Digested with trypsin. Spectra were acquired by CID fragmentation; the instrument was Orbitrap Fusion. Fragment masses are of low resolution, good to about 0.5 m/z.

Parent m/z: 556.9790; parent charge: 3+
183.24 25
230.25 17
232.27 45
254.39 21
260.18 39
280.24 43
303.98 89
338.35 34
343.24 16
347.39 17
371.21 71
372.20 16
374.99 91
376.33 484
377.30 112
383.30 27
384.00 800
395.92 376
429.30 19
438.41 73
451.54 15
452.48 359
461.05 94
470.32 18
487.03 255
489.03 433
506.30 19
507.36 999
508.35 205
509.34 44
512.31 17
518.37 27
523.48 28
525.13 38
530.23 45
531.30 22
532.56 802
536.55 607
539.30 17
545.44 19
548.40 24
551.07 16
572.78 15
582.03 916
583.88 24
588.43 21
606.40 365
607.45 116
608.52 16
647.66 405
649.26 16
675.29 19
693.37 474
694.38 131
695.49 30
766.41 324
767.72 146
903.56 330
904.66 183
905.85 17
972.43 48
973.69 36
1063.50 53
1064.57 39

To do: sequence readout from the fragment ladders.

The precursor appears at m/z 556.9790 with charge 3+; its neutral mass is 1667.915 Da.

y fragments, read from the C-terminus, starting with one water and one proton (19.018):
y1 376.33: +357.31 = K(+229.16)
y2 507.36: +131.03 = M
y3 606.40: +99.04 = V
y4 766.41: +160.01 = C(+57.02)
Mass difference, last y ion to MH+: 902.51 = a gap (residues unknown)

From a start of one proton (1.007), the b ions read from the N-terminal end:
b2 429.30: +428.29 = a gap that may be A + Q, after taking off the terminal +229.16 (this step gives no order)
b3 530.23: +100.93 = T
b4 693.37: +163.14 = Y
b6 903.56: +210.19 = a gap that may be L/I + P (this step gives no order)
b7 1063.50: +159.94 = C(+57.02)
Mass difference, last b ion to MH+ minus H2O: 587.41 = a gap (residues unknown)

Sequence with mass gaps: [428.29 Da]TY[210.19 Da]C[Carbamidomethyl]VMK[TMT6plex].

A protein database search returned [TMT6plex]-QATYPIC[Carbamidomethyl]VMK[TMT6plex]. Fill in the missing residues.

[TMT6plex]-QA weighs 428.259, for the gap of 428.29.
PI weighs 210.137, for the gap of 210.19.
Total: 1667.914 Da calculated, 1667.915 Da from the precursor.

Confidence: secure
Peaks accounted for:
376.33 → y1
507.36 → y2
254.39 → y2++
606.40 → y3
303.98 → y3++
766.41 → y4
384.00 → y4++
489.03 → y6++
429.30 → b2
530.23 → b3
693.37 → b4
395.92 → b5++
903.56 → b6
452.48 → b6++
1063.50 → b7
532.56 → b7++
582.03 → b8++
647.66 → b9++
588.43 → y3-H2O
523.48 → b7-H2O++
377.30 → y1 M+1
508.35 → y2 M+1
607.45 → y3 M+1
694.38 → b4 M+1
904.66 → b6 M+1
1064.57 → b7 M+1